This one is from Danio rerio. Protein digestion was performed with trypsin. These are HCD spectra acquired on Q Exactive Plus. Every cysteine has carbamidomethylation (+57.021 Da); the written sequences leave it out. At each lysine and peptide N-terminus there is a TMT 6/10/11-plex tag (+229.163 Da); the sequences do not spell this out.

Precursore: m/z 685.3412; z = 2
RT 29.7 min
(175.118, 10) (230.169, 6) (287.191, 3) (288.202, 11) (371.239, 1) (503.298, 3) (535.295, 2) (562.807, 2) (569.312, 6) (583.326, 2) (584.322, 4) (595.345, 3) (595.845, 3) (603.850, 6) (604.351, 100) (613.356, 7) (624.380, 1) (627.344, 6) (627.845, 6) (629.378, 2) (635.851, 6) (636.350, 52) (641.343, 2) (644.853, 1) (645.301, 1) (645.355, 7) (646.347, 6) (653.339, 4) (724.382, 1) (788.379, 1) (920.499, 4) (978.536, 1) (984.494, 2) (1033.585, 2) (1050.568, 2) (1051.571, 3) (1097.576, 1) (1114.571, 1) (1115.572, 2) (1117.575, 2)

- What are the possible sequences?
  GPAEGM[Oxidation]LT[Phospho]LR [99%]

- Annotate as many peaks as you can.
  175.118 (y1+); 230.169 (tag ion); 287.191 (b1+); 288.202 (y2+); 371.239 (y3-H3PO4+); 584.322 (b4+); 636.350 (precursor-H3PO4++); 641.343 (b5+); 653.339 (precursor-CH4SO++); 724.382 (b6-CH4SO+); 788.379 (b6+); 984.494 (b8-H3PO4+); 1097.576 (b9-H3PO4+)

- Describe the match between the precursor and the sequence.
  Calc. m/z 685.3410, error +0.2 ppm.

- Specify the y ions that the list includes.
  y1 and y2.

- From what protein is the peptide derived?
  Epidermal growth factor receptor kinase substrate 8-like protein 2 isoform X1 (eps8l2, A0AC58IWP4), residues 277 to 286.